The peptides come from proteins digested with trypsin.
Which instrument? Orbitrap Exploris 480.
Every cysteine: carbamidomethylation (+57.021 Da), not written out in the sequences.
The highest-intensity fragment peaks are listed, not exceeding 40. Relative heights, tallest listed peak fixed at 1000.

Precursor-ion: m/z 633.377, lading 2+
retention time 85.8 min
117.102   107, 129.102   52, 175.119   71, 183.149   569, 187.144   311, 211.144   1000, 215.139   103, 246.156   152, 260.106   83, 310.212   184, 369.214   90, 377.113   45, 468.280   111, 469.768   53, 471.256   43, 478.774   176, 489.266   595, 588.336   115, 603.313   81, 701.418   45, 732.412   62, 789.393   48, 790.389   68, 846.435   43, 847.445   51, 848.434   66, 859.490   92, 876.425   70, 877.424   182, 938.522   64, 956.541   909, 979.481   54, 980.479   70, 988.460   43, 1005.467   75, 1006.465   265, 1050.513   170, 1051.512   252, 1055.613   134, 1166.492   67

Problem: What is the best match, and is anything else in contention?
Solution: PIVPGTIVPSGTK
Conf.: near certain

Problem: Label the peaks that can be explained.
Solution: y5 489.266 | y6 588.336 | y7 701.418 | y9 859.490 | y10 956.541 | y10^2 478.774 | y11 1055.613 | b2 211.144 | b3 310.212 | y1-H2O 129.102 | y5-H2O 471.256 | y10-H2O 938.522 | y10-H2O^2 469.768 | a2 183.149 | internal TI-CO 187.144 | internal TI 215.139 | internal PGTI 369.214 | internal PGTIV 468.280